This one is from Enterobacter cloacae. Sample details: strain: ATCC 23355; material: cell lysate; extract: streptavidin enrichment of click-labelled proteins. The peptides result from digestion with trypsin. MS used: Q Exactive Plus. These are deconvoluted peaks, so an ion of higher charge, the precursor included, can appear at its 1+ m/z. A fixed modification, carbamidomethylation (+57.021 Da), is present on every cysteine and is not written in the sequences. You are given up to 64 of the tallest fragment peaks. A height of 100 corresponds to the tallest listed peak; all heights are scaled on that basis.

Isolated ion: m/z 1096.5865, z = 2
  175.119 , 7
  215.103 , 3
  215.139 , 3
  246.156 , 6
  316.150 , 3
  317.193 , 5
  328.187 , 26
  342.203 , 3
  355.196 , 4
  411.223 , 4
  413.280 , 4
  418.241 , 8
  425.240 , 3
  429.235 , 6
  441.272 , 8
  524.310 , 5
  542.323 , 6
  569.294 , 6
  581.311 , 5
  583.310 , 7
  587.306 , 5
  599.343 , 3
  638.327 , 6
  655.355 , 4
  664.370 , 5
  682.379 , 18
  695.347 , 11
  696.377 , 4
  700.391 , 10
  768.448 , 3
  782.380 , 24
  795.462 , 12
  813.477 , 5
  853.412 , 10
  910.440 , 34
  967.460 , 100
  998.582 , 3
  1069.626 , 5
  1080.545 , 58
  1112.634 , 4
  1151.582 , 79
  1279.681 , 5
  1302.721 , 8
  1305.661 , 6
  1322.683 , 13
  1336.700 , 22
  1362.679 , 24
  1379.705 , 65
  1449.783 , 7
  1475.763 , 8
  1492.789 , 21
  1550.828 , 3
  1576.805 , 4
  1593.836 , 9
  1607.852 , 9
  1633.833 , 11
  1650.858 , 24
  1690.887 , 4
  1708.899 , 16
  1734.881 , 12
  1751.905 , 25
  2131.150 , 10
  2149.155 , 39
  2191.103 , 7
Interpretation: VDIITGTLGK[Carbamyl]ALGGASGGYTAAR (probable, 90%)
Modified residues: carbamylation on K10
Chemical formula: C94H158N28O32
Precursor mass error: -0.6 ppm
Cleavages seen: 21 of 22
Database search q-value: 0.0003
Observed mass: 2191.158 Da
Fragment ions:
  175.119 , 7 y1
  215.103 , 3 b2
  215.139 , 3 internal-IT
  246.156 , 6 y2
  316.150 , 3 unknown
  317.193 , 5 y3
  328.187 , 26 b3
  342.203 , 3 internal-DII
  355.196 , 4 unknown
  411.223 , 4 unknown
  413.280 , 4 a4
  418.241 , 8 y4
  425.240 , 3 unknown
  429.235 , 6 unknown
  441.272 , 8 b4
  524.310 , 5 b5-18
  542.323 , 6 b5
  569.294 , 6 unknown
  581.311 , 5 y5
  583.310 , 7 unknown
  587.306 , 5 unknown
  599.343 , 3 b6
  638.327 , 6 y6
  655.355 , 4 unknown
  664.370 , 5 unknown
  682.379 , 18 b7-18
  695.347 , 11 y7
  696.377 , 4 unknown
  700.391 , 10 b7
  768.448 , 3 unknown
  782.380 , 24 y8
  795.462 , 12 b8-18
  813.477 , 5 b8
  853.412 , 10 y9
  910.440 , 34 y10
  967.460 , 100 y11
  998.582 , 3 unknown
  1069.626 , 5 unknown
  1080.545 , 58 y12
  1112.634 , 4 b11
  1151.582 , 79 y13
  1279.681 , 5 unknown
  1302.721 , 8 unknown
  1305.661 , 6 y14-17
  1322.683 , 13 y14
  1336.700 , 22 unknown
  1362.679 , 24 y15-17
  1379.705 , 65 y15
  1449.783 , 7 unknown
  1475.763 , 8 y16-17
  1492.789 , 21 y16
  1550.828 , 3 unknown
  1576.805 , 4 y17-17
  1593.836 , 9 y17
  1607.852 , 9 unknown
  1633.833 , 11 y18-17
  1650.858 , 24 y18
  1690.887 , 4 unknown
  1708.899 , 16 unknown
  1734.881 , 12 y19-17
  1751.905 , 25 y19
  2131.150 , 10 unknown
  2149.155 , 39 unknown
  2191.103 , 7 unknown